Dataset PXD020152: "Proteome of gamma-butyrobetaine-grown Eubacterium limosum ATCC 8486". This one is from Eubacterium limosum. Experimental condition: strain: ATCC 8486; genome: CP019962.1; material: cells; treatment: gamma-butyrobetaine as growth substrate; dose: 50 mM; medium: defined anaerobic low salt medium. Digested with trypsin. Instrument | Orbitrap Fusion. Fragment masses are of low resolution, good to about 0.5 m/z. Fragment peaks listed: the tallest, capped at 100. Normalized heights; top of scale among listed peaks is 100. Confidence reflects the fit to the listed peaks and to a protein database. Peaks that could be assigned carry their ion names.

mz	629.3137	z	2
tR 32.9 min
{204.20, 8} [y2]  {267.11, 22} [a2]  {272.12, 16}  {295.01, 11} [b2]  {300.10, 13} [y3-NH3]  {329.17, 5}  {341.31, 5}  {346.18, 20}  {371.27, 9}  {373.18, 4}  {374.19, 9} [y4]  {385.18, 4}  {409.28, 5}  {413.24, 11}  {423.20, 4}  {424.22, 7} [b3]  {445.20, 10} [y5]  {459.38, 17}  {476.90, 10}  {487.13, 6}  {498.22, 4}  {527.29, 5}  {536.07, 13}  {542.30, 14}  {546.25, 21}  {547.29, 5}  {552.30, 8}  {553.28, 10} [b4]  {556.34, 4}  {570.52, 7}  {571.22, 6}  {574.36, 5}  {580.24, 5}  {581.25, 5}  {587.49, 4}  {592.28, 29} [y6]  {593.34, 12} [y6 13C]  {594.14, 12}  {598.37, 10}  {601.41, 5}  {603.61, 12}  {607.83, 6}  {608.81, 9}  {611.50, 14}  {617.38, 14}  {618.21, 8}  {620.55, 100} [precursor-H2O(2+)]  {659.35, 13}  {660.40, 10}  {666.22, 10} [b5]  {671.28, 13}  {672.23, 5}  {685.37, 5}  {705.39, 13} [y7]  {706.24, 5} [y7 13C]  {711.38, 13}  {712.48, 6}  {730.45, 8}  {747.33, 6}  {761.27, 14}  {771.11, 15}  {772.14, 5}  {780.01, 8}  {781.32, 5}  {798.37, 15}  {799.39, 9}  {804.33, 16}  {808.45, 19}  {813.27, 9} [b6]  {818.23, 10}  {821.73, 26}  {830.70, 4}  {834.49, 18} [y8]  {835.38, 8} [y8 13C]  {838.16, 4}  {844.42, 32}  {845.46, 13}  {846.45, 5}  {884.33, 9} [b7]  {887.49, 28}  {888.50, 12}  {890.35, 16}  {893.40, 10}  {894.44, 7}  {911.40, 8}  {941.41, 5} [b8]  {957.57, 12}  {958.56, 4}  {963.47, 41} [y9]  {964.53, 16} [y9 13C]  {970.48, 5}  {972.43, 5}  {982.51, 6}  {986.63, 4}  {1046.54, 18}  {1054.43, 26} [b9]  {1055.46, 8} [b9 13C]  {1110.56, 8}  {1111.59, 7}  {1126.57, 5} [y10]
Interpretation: MYEEIFAGIGK
Match confidence: 99%
Modified residues: none; Molecular formula: C58H88N12O17S; Monoisotopic mass: 1256.6111 Da; Share of listed intensity explained: 35%; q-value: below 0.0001; Protein match: GTP cyclohydrolase 1 (folE, A0AAC9QUA1); Position in protein: 36-46; Organism: Eubacterium limosum; Neutral mass: 1256.613 Da; Stretches of unproven order: G10-K11